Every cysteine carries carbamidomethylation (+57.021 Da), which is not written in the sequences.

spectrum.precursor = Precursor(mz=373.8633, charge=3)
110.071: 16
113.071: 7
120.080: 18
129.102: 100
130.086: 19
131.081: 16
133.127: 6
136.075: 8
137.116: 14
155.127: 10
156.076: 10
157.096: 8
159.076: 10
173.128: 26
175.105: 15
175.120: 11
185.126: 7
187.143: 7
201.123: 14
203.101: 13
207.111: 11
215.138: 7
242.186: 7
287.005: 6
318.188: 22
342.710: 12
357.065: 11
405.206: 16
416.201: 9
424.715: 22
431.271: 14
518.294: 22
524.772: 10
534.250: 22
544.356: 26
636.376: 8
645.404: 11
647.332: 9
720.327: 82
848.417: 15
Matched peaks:
y1	175.120
y3	405.206
y4	534.250
y5	720.327
y6	848.417
y6^2	424.715
y8^2	524.772
b2	159.076
y6-17^2	416.201
a2	131.081
Top hit: ASLKWETER (high)
Mods: none
Formula: C49H78N14O16
Matched intensity: 31%
Stretches of unproven order: T7-E8

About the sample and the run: The material is from Homo sapiens. Conditions of this sample: extract: whole proteome; method: triplex SILAC (light/medium/heavy), basic reversed-phase fractionation, Q Exactive; silac mix: light lenalidomide 1 uM, medium lenalidomide 10 uM, heavy DMSO; fraction: 20. Proteolysis: trypsin. Dissociation method: HCD.